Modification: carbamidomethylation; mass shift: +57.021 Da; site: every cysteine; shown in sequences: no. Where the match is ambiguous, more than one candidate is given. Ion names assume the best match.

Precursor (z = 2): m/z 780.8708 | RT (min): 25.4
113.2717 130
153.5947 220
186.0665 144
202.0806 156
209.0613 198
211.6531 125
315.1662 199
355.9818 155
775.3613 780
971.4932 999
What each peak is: 202.08 -> b2, 315.17 -> b3, 775.36 -> y8, 971.49 -> y10
Top candidate: NSLM[+15.9949]QPVPSGSSQGR - 0.90
PTMs: oxidation on M4 | Chemical formula: C62H105N21O24S | Calculated monoisotopic mass: 1559.7362 Da | Matched intensity: 69% | Backbone bonds with an ion: 4 of 14 | Protein match: Uncharacterized protein (NITMOv2_1370, A0A0K2GB31) | Protein positions: 149-163 | Order not shown by the fragments: N1-S2, M4-Q5, P6-V7, P8-R15

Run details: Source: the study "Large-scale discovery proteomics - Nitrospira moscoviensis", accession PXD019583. This sample is of Nitrospira moscoviensis origin. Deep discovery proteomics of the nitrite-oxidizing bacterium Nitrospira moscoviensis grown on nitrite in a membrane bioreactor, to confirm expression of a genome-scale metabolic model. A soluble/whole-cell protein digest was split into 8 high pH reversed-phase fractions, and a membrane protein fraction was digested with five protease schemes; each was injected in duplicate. The digest was prepared with trypsin. Run on Q Exactive.